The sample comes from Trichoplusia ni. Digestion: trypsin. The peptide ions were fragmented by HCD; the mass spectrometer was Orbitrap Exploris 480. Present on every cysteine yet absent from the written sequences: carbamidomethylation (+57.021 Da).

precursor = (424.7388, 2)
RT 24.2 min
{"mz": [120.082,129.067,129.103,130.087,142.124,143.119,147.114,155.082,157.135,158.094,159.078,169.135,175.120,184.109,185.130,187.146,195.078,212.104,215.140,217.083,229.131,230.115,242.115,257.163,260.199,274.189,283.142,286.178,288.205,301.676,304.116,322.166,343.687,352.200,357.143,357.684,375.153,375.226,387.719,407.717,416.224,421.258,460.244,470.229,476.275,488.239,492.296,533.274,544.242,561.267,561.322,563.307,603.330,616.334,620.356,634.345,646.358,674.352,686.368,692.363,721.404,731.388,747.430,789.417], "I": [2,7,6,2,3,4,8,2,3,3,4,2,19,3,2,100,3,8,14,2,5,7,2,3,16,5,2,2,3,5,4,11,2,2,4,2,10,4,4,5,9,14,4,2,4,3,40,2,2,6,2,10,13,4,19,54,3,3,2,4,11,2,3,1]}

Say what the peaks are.
y(1) (147.114), y(2) (260.199), y(3) (375.226), y(4) (476.275), y(5) (563.307), y(6) (634.345), y(7) (747.430), b(2) (215.140), b(3) (286.178), y(1)-H2O (129.103), y(1)-NH3 (130.087), y(6)-H2O (616.334), a(2) (187.146), internal-LA-CO (157.135), internal-AS (159.078), internal-LA (185.130), internal-TD (217.083), internal-STD (304.116), internal-ASTD (375.153)

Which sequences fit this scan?
TLASTDLK 0.99

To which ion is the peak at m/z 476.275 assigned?
m/z 476.275, ion y(4), the last 4 residues (TDLK), charge 1+.

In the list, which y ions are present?
y1, y2, y3, y4, y5, y6 and y7.

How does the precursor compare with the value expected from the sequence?
Calc. m/z 424.7398, error -2.4 ppm.